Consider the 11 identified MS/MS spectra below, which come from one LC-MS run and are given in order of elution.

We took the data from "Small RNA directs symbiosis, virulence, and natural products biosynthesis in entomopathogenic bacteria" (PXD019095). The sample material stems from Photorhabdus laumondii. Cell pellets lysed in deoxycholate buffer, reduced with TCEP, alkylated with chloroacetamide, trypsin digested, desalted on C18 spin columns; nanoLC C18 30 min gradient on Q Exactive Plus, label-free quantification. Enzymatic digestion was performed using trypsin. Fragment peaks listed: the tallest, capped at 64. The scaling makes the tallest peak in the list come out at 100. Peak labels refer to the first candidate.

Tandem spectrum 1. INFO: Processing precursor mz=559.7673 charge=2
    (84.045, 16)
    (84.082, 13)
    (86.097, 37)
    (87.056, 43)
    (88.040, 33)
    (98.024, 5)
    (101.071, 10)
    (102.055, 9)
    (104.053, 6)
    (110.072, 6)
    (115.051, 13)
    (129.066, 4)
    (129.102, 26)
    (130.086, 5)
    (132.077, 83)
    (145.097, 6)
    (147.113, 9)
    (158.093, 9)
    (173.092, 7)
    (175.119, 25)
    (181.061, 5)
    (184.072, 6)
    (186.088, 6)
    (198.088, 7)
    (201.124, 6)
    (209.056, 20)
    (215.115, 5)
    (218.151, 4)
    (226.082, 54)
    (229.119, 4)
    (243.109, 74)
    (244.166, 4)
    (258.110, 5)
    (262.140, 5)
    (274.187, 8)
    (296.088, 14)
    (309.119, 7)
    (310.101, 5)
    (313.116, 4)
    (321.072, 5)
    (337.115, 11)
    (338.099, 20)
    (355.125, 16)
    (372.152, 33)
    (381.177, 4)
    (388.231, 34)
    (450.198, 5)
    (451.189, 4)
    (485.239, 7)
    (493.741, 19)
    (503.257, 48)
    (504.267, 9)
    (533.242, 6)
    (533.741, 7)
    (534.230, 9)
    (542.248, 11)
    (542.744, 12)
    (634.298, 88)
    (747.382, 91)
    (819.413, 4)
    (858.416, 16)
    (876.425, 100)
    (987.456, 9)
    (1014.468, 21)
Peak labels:
* 175.12 = y1
* 485.24 = y3
* 634.30 = b5
* 158.09 = y1-NH3
* 84.05 = Imm-E-H2O
* 84.08 = Imm-K-NH3
* 87.06 = Imm-N
* 88.04 = Imm-D
* 102.06 = Imm-E
Ranking: {"KNFEDFYR": "90%"}
Organism: Photorhabdus laumondii

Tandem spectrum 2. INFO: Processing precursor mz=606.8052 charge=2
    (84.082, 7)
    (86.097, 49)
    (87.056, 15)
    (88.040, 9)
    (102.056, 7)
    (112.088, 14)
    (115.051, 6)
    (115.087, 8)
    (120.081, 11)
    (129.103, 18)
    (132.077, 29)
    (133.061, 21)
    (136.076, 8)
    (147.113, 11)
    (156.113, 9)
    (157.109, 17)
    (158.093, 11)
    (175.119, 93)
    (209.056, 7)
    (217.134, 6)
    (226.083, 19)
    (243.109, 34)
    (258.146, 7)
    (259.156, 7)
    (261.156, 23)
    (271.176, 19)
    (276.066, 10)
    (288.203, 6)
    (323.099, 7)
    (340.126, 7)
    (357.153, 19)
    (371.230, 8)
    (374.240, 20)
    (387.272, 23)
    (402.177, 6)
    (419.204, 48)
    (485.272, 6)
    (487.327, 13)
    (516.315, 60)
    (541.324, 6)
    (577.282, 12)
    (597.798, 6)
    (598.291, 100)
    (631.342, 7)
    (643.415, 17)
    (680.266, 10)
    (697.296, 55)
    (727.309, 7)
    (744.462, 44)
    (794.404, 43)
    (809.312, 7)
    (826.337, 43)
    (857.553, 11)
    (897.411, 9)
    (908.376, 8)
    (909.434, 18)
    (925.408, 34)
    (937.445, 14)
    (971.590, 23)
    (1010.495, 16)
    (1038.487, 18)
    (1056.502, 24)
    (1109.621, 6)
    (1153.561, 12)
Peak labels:
* 175.12 = y1
* 288.20 = y2
* 387.27 = y3
* 516.32 = y4
* 631.34 = y5
* 794.40 = y6
* 909.43 = y7
* 1056.50 = y8
* 419.20 = b3
* 697.30 = b5
* 826.34 = b6
* 925.41 = b7
* 1038.49 = b8
* 157.11 = y1-H2O
* 158.09 = y1-NH3
* 271.18 = y2-NH3
* 402.18 = b3-NH3
* 680.27 = b5-NH3
* 809.31 = b6-NH3
* 908.38 = b7-NH3
* 897.41 = a7
* 1010.50 = a8
* 597.80 = p-H2O 2+
* 598.29 = p-NH3 2+
* 86.10 = Imm-L/I
* 88.04 = Imm-D
* 102.06 = Imm-E
* 112.09 = Imm-R-NH3
* 120.08 = Imm-F
* 136.08 = Imm-Y
Ranking: {"RFDYDEVIR": "99%"}
Organism: Photorhabdus laumondii
Looks chimeric with: NQNITGVIINK/2 at m/z 607.35, with y1 147.11, b2 243.11, y2 261.16, b3 357.15, y3 374.24, y4 487.33, y6 643.42, y7 744.46, y8 857.55, y9 971.59

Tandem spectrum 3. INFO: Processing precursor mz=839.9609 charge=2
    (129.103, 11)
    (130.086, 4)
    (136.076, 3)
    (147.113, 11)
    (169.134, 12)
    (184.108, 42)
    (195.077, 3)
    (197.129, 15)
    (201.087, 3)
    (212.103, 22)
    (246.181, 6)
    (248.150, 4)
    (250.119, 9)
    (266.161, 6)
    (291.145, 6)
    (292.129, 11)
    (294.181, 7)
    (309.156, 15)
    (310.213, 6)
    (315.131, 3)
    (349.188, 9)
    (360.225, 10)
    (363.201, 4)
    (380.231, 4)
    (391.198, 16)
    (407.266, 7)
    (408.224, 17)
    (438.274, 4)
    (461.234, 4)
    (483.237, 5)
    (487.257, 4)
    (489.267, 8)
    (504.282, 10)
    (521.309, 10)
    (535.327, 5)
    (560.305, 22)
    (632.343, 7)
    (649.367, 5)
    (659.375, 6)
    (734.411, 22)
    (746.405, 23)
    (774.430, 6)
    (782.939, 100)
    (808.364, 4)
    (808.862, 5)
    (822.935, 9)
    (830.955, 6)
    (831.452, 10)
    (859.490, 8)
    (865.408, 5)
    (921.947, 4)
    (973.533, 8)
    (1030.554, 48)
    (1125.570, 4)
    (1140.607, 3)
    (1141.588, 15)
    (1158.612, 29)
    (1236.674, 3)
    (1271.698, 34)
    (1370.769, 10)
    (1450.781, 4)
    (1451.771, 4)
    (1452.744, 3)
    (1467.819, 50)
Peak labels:
* 147.11 = y1
* 246.18 = y2
* 360.23 = y3
* 489.27 = y4
* 560.31 = y5
* 659.38 = y6
* 746.41 = y7
* 859.49 = y8
* 973.53 = y9
* 1030.55 = y10
* 1158.61 = y11
* 1271.70 = y12
* 1370.77 = y13
* 1467.82 = y14
* 734.41 = y14 2+
* 782.94 = y15 2+
* 212.10 = b2
* 309.16 = b3
* 408.22 = b4
* 521.31 = b5
* 649.37 = b6
* 129.10 = y1-H2O
* 130.09 = y1-NH3
* 1140.61 = y11-H2O
* 1141.59 = y11-NH3
* 1450.78 = y14-NH3
* 774.43 = y15-NH3 2+
* 195.08 = b2-NH3
* 291.15 = b3-H2O
* 292.13 = b3-NH3
* 391.20 = b4-NH3
* 504.28 = b5-NH3
* 632.34 = b6-NH3
* 184.11 = a2
* 380.23 = a4
* 830.96 = p-H2O 2+
* 831.45 = p-NH3 2+
* 169.13 = internal-PV-CO
* 197.13 = internal-PV
* 201.09 = internal-AE
* 294.18 = internal-PPV
* 310.21 = internal-PVL
* 315.13 = internal-AEN
* 407.27 = internal-PPVL
* 438.27 = internal-PVLQ
* 535.33 = internal-PPVLQ
* 1451.77 = y14-NH3 iso1
Ranking: {"NPPVLQGNISVAENVK": "99%"}
Organism: Photorhabdus laumondii

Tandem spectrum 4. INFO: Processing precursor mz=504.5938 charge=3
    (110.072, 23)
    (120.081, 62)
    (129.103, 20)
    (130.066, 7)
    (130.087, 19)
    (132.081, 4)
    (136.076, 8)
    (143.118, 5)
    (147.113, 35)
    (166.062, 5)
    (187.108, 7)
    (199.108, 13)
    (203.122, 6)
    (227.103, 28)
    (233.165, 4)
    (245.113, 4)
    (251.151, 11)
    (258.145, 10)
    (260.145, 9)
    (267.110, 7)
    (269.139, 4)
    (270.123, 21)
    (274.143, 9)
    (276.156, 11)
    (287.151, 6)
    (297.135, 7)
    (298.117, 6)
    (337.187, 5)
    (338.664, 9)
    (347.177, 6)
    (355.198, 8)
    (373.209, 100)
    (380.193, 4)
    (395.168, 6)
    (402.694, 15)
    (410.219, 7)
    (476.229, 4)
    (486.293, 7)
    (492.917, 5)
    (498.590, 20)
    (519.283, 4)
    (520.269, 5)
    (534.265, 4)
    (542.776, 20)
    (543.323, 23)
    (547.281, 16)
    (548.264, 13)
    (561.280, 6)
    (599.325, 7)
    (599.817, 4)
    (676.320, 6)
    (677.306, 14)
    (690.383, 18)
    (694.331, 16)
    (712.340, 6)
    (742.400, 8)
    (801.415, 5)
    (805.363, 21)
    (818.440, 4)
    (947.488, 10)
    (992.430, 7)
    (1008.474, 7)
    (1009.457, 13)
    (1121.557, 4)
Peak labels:
* 147.11 = y1
* 276.16 = y2
* 373.21 = y3
* 187.11 = y3 2+
* 486.29 = y4
* 690.38 = y6
* 818.44 = y7
* 947.49 = y8
* 542.78 = y9 2+
* 599.33 = y10 2+
* 694.33 = b5
* 129.10 = y1-H2O
* 130.09 = y1-NH3
* 258.15 = y2-H2O
* 355.20 = y3-H2O
* 801.42 = y7-NH3
* 534.27 = y9-NH3 2+
* 297.14 = b2-H2O
* 298.12 = b2-NH3
* 410.22 = b3-H2O
* 547.28 = b4-H2O
* 548.26 = b4-NH3
* 274.14 = b4-H2O 2+
* 676.32 = b5-H2O
* 677.31 = b5-NH3
* 338.66 = b5-H2O 2+
* 805.36 = b6-NH3
* 402.69 = b6-H2O 2+
* 476.23 = b7-H2O 2+
* 1008.47 = b8-H2O
* 1009.46 = b8-NH3
* 1121.56 = b9-H2O
* 561.28 = b9-H2O 2+
* 287.15 = a2
* 498.59 = p-H2O 3+
* 199.11 = internal-PE-CO
* 227.10 = internal-PE
* 251.15 = internal-IH
* 267.11 = internal-HE
* 380.19 = internal-IHE
* 395.17 = internal-HEQ
* 110.07 = Imm-H
* 120.08 = Imm-F
* 599.82 = y10 2+ iso1
Ranking: {"QWIHEQFGLPEK": "99%"}
Organism: Photorhabdus laumondii

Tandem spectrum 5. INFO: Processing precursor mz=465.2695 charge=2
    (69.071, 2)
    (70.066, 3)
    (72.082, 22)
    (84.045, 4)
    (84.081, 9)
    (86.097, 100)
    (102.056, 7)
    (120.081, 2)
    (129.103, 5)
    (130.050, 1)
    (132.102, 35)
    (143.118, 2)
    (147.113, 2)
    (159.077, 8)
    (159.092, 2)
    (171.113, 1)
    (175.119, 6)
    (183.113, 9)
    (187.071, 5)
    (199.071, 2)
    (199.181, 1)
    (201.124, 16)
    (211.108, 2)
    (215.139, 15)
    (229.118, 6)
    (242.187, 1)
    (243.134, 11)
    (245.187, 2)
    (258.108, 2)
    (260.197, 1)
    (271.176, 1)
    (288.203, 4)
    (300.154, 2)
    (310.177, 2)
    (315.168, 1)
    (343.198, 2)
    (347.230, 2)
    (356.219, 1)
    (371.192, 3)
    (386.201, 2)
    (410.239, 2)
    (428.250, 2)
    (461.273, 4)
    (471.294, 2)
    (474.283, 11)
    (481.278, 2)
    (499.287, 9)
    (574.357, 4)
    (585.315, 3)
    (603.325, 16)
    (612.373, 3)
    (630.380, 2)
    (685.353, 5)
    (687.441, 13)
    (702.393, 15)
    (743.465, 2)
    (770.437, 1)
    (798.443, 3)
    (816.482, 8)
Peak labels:
* 132.10 = y1
* 245.19 = y2
* 630.38 = y6
* 743.47 = y7
* 187.07 = b2
* 300.15 = b3
* 428.25 = b4
* 499.29 = b5
* 685.35 = b7
* 798.44 = b8
* 612.37 = y6-H2O
* 410.24 = b4-H2O
* 481.28 = b5-H2O
* 159.08 = a2
* 471.29 = a5
* 770.44 = a8
* 143.12 = internal-GL-CO
* 171.11 = internal-GL
* 242.19 = internal-LK
* 258.11 = internal-AEG
* 371.19 = internal-AEGL
* 386.20 = internal-KAEG
* 84.05 = Imm-E-H2O
* 84.08 = Imm-K-NH3
* 86.10 = Imm-L/I
* 102.06 = Imm-E
Ranking: {"DALKAEGLI": "99%"}
Organism: Photorhabdus laumondii

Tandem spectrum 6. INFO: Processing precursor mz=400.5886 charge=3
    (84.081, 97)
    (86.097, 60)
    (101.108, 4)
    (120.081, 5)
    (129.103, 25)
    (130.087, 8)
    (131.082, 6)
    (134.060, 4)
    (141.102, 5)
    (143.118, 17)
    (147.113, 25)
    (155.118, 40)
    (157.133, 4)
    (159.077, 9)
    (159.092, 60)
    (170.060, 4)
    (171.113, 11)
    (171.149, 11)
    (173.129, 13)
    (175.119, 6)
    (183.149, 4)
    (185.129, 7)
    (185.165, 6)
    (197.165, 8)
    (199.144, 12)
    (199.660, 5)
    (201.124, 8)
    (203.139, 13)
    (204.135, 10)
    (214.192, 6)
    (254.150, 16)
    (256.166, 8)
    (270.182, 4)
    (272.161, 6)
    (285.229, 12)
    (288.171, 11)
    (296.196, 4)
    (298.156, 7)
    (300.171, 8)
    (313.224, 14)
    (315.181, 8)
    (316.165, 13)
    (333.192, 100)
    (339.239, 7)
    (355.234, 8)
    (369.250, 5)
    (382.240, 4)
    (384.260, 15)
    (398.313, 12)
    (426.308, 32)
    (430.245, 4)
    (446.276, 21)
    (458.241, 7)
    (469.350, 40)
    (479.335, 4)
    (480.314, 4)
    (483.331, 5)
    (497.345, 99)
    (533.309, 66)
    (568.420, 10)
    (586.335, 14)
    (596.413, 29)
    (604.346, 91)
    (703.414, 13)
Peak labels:
* 147.11 = y1
* 333.19 = y2
* 446.28 = y3
* 533.31 = y4
* 604.35 = y5
* 703.41 = y6
* 313.22 = b3
* 426.31 = b4
* 497.35 = b5
* 596.41 = b6
* 129.10 = y1-H2O
* 130.09 = y1-NH3
* 315.18 = y2-H2O
* 316.17 = y2-NH3
* 586.34 = y5-H2O
* 296.20 = b3-NH3
* 479.34 = b5-H2O
* 480.31 = b5-NH3
* 101.11 = a1
* 214.19 = a2
* 285.23 = a3
* 398.31 = a4
* 469.35 = a5
* 568.42 = a6
* 131.08 = internal-AS-CO
* 143.12 = internal-AV-CO
* 157.13 = internal-IA-CO
* 159.08 = internal-AS
* 171.11 = internal-AV
* 173.13 = internal-SI-CO
* 185.13 = internal-IA
* 201.12 = internal-SI
* 254.15 = internal-ASI-H2O
* 256.17 = internal-AIA
* 272.16 = internal-ASI
* 300.17 = internal-IW
* 355.23 = internal-AIAV
* 369.25 = internal-IAIA
* 458.24 = internal-ASIW
* 84.08 = Imm-K-NH3
* 86.10 = Imm-L/I
* 159.09 = Imm-W
Ranking: {"KIAIAVASIWK": "99%"}
Organism: Photorhabdus laumondii

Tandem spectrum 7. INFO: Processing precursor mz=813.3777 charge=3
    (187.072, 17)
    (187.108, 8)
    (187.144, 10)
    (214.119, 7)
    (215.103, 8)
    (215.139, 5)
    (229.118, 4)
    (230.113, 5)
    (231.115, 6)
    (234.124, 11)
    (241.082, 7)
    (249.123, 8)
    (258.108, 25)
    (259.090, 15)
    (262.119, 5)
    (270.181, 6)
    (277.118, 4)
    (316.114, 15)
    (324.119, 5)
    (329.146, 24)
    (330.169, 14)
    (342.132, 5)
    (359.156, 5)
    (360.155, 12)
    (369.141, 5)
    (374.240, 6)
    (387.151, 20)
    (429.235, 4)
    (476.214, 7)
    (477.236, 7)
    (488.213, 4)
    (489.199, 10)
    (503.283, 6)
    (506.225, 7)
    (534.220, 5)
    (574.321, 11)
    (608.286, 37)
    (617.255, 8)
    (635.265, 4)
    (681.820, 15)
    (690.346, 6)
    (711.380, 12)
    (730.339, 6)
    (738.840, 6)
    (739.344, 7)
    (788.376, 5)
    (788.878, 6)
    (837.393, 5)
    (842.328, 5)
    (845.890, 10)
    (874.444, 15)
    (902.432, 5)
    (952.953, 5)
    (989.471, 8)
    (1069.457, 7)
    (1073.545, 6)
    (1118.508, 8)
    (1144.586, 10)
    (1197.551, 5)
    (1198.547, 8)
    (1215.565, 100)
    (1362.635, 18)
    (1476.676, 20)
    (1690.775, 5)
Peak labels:
* 374.24 = y3
* 503.28 = y4
* 574.32 = y5
* 711.38 = y6
* 874.44 = y7
* 989.47 = y8
* 1118.51 = y9
* 1215.57 = y10
* 608.29 = y10 2+
* 1362.64 = y11
* 681.82 = y11 2+
* 1476.68 = y12
* 738.84 = y12 2+
* 788.38 = y13 2+
* 1690.78 = y14
* 845.89 = y14 2+
* 902.43 = y15 2+
* 952.95 = y16 2+
* 258.11 = b3
* 387.15 = b4
* 534.22 = b5
* 635.27 = b6
* 1197.55 = y10-H2O
* 1198.55 = y10-NH3
* 369.14 = b4-H2O
* 617.26 = b6-H2O
* 730.34 = b7-H2O
* 230.11 = a3
* 359.16 = a4
* 506.23 = a5
* 187.07 = internal-GE
* 187.11 = internal-DV-CO
* 187.14 = internal-TI-CO
* 214.12 = internal-VN
* 215.10 = internal-DV
* 215.14 = internal-TI
* 229.12 = internal-ID
* 231.12 = internal-FT-H2O
* 234.12 = internal-NF-CO
* 241.08 = internal-EE-H2O
* 249.12 = internal-FT
* 259.09 = internal-EE
* 262.12 = internal-NF
* 277.12 = internal-EF
* 316.11 = internal-GEE
* 324.12 = internal-PED-H2O
* 329.15 = internal-DVN
* 330.17 = internal-TID
* 342.13 = internal-PED
* 429.24 = internal-TIDV
* 476.21 = internal-DVNF
* 477.24 = internal-FTID
* 488.21 = internal-NFPE
* 489.20 = internal-FPED
* 739.34 = y12 2+ iso1
* 788.88 = y13 2+ iso1
Ranking: {"AGEEFTIDVNFPEDYHAENLK": "99%"}
Organism: Photorhabdus laumondii

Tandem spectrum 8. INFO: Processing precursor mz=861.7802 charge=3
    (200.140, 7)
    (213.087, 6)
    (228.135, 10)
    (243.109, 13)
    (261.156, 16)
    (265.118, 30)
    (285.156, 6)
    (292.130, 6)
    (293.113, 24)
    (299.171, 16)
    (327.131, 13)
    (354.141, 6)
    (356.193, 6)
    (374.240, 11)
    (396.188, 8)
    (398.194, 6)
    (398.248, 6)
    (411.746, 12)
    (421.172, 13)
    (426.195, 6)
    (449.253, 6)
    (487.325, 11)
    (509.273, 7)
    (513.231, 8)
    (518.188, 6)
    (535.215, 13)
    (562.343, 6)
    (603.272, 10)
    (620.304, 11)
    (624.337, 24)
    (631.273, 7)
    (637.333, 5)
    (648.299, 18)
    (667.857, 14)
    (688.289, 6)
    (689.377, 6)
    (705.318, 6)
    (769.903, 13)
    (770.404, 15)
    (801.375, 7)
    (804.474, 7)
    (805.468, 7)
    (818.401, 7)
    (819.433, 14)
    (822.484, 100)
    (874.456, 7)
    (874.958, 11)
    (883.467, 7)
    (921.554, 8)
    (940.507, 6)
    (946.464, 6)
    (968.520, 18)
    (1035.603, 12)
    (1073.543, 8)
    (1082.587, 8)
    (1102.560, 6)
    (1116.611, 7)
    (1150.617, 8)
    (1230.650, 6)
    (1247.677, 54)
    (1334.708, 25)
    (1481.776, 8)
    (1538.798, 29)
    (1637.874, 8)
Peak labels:
* 261.16 = y2
* 374.24 = y3
* 487.33 = y4
* 822.48 = y7
* 411.75 = y7 2+
* 921.55 = y8
* 1035.60 = y9
* 1150.62 = y10
* 1247.68 = y11
* 624.34 = y11 2+
* 1334.71 = y12
* 667.86 = y12 2+
* 1481.78 = y13
* 1538.80 = y14
* 769.90 = y14 2+
* 1637.87 = y15
* 819.43 = y15 2+
* 883.47 = y16 2+
* 968.52 = y18 2+
* 293.11 = b2
* 421.17 = b3
* 535.22 = b4
* 648.30 = b5
* 705.32 = b6
* 818.40 = b7
* 946.46 = b8
* 1102.56 = b10
* 804.47 = y7-H2O
* 1230.65 = y11-NH3
* 874.46 = y16-H2O 2+
* 874.96 = y16-NH3 2+
* 518.19 = b4-NH3
* 631.27 = b5-NH3
* 688.29 = b6-NH3
* 801.38 = b7-NH3
* 265.12 = a2
* 620.30 = a5
* 200.14 = internal-NL-CO
* 213.09 = internal-PD
* 228.14 = internal-NL
* 243.11 = internal-QN
* 285.16 = internal-NLG
* 292.13 = internal-GFS
* 299.17 = internal-GLQ
* 327.13 = internal-PDN
* 356.19 = internal-QNL
* 426.20 = internal-PDNV
* 449.25 = internal-PTHL
* 562.34 = internal-PTHLL
* 770.40 = y14 2+ iso1
* 805.47 = y7-H2O iso1
Ranking: {"YEQNLGLQVGFSPDNVPTHLLNK": "99%"}
Organism: Photorhabdus laumondii

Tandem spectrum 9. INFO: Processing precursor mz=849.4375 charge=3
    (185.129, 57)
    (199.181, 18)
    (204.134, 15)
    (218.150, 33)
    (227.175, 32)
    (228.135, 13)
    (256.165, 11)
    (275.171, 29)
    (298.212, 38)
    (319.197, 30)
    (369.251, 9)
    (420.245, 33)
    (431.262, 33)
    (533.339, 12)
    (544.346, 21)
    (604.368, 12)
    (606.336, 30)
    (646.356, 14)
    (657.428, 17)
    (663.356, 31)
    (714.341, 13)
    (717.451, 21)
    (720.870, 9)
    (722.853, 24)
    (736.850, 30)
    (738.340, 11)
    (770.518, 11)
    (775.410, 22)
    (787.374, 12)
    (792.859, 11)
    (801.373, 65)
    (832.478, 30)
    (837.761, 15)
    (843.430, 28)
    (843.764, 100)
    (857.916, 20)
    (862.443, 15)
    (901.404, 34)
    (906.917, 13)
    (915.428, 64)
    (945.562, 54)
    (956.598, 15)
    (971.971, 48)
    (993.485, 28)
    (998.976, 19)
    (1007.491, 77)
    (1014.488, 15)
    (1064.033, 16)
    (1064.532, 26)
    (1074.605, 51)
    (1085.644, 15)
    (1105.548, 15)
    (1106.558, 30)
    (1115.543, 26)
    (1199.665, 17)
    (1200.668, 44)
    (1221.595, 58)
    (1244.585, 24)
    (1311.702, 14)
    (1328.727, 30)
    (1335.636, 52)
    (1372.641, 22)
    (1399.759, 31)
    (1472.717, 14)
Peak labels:
* 218.15 = y2
* 319.20 = y3
* 420.25 = y4
* 604.37 = y6
* 717.45 = y7
* 832.48 = y8
* 945.56 = y9
* 1074.61 = y10
* 606.34 = y11 2+
* 663.36 = y12 2+
* 720.87 = y13 2+
* 775.41 = b6
* 862.44 = b7
* 993.49 = b8
* 1106.56 = b9
* 1221.60 = b10
* 1335.64 = b11
* 736.85 = b12 2+
* 801.37 = b13 2+
* 857.92 = b14 2+
* 915.43 = b15 2+
* 971.97 = b16 2+
* 1007.49 = b17 2+
* 1064.03 = b18 2+
* 792.86 = b13-NH3 2+
* 906.92 = b15-NH3 2+
* 998.98 = b17-NH3 2+
* 1105.55 = b19-H2O 2+
* 843.43 = p-H2O 3+
* 843.76 = p-NH3 3+
* 1064.53 = b18 2+ iso1
Ranking: {"RTQFIESMLDNHEIDLALTTAK": "99%"}
Organism: Photorhabdus laumondii
Looks chimeric with: IALAQDENALLLGVAGK/2 at m/z 848.49, with b2 185.13, y2 204.13, y3 275.17, b3 298.21, b4 369.25, y5 431.26, y6 544.35, y7 657.43, y8 770.52, y12 1199.67

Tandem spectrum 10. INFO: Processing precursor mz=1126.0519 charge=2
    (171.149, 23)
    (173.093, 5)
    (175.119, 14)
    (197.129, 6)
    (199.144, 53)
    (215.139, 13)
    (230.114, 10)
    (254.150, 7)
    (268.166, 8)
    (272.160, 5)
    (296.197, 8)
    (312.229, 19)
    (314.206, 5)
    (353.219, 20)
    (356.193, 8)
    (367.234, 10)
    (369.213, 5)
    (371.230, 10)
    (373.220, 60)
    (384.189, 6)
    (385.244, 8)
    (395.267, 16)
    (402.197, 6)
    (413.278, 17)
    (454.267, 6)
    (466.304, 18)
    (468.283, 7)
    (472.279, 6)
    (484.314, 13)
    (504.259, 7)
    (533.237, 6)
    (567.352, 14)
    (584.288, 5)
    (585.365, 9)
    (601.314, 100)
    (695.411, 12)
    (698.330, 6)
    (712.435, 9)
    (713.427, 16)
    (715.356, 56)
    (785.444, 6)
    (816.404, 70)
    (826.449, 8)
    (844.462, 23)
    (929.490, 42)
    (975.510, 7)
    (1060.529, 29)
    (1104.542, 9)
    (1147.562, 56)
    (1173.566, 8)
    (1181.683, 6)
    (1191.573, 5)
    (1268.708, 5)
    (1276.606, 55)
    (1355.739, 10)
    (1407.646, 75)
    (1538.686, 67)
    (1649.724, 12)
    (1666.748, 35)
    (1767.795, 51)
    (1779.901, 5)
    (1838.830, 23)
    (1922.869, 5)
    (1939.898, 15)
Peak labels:
* 175.12 = y1
* 373.22 = y3
* 504.26 = y4
* 601.31 = y5
* 715.36 = y6
* 816.40 = y7
* 929.49 = y8
* 1060.53 = y9
* 1147.56 = y10
* 1276.61 = y11
* 1407.65 = y12
* 1538.69 = y13
* 1666.75 = y14
* 1767.80 = y15
* 1838.83 = y16
* 199.14 = b2
* 312.23 = b3
* 413.28 = b4
* 484.31 = b5
* 585.37 = b6
* 713.43 = b7
* 844.46 = b8
* 975.51 = b9
* 1104.54 = b10
* 1191.57 = b11
* 356.19 = y3-NH3
* 584.29 = y5-NH3
* 698.33 = y6-NH3
* 1649.72 = y14-NH3
* 1922.87 = y17-NH3
* 395.27 = b4-H2O
* 466.30 = b5-H2O
* 567.35 = b6-H2O
* 695.41 = b7-H2O
* 826.45 = b8-H2O
* 1173.57 = b11-H2O
* 171.15 = a2
* 173.09 = internal-TA
* 197.13 = internal-IT-H2O
* 215.14 = internal-IT
* 230.11 = internal-TQ
* 296.20 = internal-VIT-H2O
* 314.21 = internal-VIT
* 385.24 = internal-VITA
* 402.20 = internal-TATQ
Ranking: {"VVITATQMMESMITNPMPTR": "99%"}
Organism: Photorhabdus laumondii
Looks chimeric with: MNQVYNFSSGPAMLPVEVLR/2 at m/z 1126.57, with y6 712.44, y11 1181.68, y12 1268.71, y13 1355.74, y16 1779.90

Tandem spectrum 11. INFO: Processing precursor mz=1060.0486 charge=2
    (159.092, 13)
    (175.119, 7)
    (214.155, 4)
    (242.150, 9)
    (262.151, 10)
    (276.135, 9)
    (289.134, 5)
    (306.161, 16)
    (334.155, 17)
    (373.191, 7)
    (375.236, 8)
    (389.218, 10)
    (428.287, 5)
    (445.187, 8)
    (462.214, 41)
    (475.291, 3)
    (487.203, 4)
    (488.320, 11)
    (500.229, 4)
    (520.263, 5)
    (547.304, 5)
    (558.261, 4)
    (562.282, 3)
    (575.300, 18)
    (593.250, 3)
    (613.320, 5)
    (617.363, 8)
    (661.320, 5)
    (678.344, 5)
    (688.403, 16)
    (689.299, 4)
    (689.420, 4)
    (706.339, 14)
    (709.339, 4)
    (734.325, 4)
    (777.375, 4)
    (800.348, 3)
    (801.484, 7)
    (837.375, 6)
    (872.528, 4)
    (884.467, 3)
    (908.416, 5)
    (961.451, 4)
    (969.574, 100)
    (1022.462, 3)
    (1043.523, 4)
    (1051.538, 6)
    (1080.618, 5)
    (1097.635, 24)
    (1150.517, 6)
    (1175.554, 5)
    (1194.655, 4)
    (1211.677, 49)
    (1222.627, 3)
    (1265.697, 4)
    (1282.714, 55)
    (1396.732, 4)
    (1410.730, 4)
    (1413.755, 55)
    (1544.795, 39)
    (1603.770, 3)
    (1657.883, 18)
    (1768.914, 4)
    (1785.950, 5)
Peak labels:
* 175.12 = y1
* 262.15 = y2
* 375.24 = y3
* 488.32 = y4
* 617.36 = y5
* 688.40 = y6
* 801.48 = y7
* 872.53 = y8
* 969.57 = y9
* 1097.64 = y10
* 1211.68 = y11
* 1282.71 = y12
* 1413.76 = y13
* 1544.80 = y14
* 1657.88 = y15
* 1785.95 = y16
* 334.16 = b2
* 462.21 = b3
* 575.30 = b4
* 706.34 = b5
* 837.38 = b6
* 908.42 = b7
* 1022.46 = b8
* 1150.52 = b9
* 1194.66 = y11-NH3
* 1265.70 = y12-NH3
* 1396.73 = y13-NH3
* 1768.91 = y16-NH3
* 884.47 = y16-H2O 2+
* 445.19 = b3-NH3
* 306.16 = a2
* 547.30 = a4
* 678.34 = a5
* 1051.54 = p-NH3 2+
* 214.16 = internal-QL-CO
* 242.15 = internal-QL
* 276.14 = internal-FQ
* 373.19 = internal-QLM
* 389.22 = internal-FQL
* 520.26 = internal-FQLM
* 159.09 = Imm-W
Ranking: {"WFQLMMANQPALAELLSR": "99%"}
Organism: Photorhabdus laumondii